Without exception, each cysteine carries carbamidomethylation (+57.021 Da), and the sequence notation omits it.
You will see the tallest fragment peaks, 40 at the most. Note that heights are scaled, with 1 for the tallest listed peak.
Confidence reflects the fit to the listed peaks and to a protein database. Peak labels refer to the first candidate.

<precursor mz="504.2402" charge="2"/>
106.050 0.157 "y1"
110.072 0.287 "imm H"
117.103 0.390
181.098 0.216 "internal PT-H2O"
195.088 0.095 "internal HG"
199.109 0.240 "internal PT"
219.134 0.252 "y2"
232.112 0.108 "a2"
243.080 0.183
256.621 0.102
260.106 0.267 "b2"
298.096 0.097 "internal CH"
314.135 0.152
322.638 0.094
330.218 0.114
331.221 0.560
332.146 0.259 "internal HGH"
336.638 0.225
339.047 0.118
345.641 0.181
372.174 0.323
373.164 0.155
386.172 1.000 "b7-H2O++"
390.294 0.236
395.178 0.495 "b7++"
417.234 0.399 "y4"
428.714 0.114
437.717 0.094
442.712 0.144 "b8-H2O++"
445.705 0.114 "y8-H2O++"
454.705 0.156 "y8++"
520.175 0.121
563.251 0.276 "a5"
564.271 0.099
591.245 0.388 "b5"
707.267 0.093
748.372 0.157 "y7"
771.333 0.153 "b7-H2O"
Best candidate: VCHGHPTLS
Probability correct: 98%
Modified residues: only the fixed ones; Elemental formula: C42H66N14O13S; Theoretical neutral mass: 1006.4654 Da; Precursor error: +0.4 ppm; Bonds covered: 5 of 8; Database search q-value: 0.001; Taxon: Physcomitrium patens; Neutral mass: 1006.466 Da; Termini: one end was not made by the enzyme; Order not shown by the fragments: H3-H5, P6-T7

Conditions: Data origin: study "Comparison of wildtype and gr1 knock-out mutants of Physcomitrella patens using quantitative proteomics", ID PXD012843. This one is from Physcomitrium patens. Conditions of this sample: material: protonema; treatment: high light; time: 1 h; mixed genotypes: wild type background (plastid roGFP2 sensor line) and gr1 knockout. The digest was prepared with trypsin. The spectra come from Q Exactive, and fragmentation was by HCD.